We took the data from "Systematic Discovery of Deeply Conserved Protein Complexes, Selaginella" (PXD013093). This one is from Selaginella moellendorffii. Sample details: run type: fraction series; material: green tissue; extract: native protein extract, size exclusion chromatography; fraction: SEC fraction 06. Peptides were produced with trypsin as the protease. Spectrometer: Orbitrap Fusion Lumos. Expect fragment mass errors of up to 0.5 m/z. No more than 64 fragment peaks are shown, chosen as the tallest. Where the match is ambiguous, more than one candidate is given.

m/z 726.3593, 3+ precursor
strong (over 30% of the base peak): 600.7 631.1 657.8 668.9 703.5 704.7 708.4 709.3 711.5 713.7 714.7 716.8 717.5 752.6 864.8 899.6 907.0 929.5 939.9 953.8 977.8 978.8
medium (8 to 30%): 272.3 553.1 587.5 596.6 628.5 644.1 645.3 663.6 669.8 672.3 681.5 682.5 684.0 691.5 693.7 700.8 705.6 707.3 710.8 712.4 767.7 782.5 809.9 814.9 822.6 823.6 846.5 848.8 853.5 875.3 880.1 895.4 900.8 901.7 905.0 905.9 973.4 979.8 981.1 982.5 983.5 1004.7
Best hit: LGPAPDEALISTIM(+15.99)EM(+15.99)GFPR 90%
Modifications: oxidation on M14 and oxidation on M16
Mass error: +0.8 ppm
Matched intensity: 30%
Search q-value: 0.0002
Peaks accounted for: [(272.3, "y2"), (600.7, "y10(2+)"), (631.1, "b13-18(2+)"), (657.8, "y11(2+)"), (704.7, "b14-18(2+)"), (713.7, "b14(2+)"), (752.6, "y6"), (846.5, "b9-18"), (864.8, "b9"), (880.1, "b17(2+)"), (899.6, "y7"), (953.8, "b18(2+)"), (977.8, "b10"), (978.8, "b10 13C")]